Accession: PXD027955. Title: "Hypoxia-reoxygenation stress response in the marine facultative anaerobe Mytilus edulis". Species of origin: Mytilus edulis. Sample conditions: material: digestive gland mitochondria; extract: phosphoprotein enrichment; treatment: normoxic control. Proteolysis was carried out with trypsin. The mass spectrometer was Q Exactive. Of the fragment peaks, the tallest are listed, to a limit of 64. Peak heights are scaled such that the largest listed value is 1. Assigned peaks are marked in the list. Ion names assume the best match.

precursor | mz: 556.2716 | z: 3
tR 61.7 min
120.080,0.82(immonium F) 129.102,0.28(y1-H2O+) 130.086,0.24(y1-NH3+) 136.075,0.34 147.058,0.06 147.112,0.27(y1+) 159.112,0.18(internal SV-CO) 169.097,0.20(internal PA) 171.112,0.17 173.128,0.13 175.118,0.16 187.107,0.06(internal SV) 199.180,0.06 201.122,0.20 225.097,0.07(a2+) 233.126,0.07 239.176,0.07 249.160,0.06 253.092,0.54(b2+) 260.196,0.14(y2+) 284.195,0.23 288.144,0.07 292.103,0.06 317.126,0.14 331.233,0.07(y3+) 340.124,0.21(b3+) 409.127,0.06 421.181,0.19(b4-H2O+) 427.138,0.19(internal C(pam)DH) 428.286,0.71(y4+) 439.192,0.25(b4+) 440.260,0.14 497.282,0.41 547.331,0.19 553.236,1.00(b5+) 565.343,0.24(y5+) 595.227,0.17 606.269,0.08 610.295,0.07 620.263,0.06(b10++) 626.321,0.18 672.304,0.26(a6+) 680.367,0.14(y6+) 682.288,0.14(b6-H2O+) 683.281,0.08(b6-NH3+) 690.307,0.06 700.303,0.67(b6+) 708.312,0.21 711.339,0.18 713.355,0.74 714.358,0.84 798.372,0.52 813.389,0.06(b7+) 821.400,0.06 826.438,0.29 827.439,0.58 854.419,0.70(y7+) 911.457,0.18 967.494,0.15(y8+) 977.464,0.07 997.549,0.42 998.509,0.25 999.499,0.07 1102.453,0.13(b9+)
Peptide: HDSVNFIC(pam)DHPAIK [0.90]
Monoisotopic mass: 1665.7933 Da | Precursor mass error: -0.2 ppm | Bond coverage: 12 of 13